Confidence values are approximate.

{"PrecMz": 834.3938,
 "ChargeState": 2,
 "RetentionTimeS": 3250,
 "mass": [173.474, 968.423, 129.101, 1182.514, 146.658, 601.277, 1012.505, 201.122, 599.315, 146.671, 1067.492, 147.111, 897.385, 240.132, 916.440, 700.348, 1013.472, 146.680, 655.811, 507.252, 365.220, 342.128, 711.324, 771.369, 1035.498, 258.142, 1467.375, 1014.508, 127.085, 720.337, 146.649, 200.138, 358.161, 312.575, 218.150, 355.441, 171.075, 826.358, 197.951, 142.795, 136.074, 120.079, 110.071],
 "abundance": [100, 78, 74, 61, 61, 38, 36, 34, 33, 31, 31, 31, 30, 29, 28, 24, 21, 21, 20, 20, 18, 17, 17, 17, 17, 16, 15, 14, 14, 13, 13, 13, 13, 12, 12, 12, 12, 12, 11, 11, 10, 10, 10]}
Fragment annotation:
mz,ion
147.111,y1+ +K
218.150,y2+ +A
365.220,y3+ +F
897.385,y9+
968.423,y10+ +A
1067.492,y11+ +V
1182.514,y12+ +D
655.811,y13++ +K
720.337,y14++ +E
358.161,b3+ +DLE
601.277,b5+ +KD
700.348,b6+ +V
771.369,b7+ +A
129.101,y1-H2O+
200.138,y2-H2O+
711.324,y14-H2O++
201.122,a2+
120.079,imm F
Ranking:
1. DLEKDVAGDTSGDFAK 0.99
PTMs: none
Calculated mass: 1666.7686 Da
Precursor error: +2.7 ppm
Bonds covered: 9 of 15
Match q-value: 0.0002
Source protein: Annexin (H4Q32_018301, A0ABQ8LD50)
Position in protein: 152-167
Species: Labeo rohita
Observed mass: 1666.773 Da

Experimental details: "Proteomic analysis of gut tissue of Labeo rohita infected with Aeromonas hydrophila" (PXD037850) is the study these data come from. Sample: Labeo rohita. Conditions of this sample: material: intestine tissue; treatment: vehicle (PBS injection); time: 48 hours post infection. The proteins underwent trypsin digestion. MS instrument: Orbitrap Fusion | fragmentation: HCD.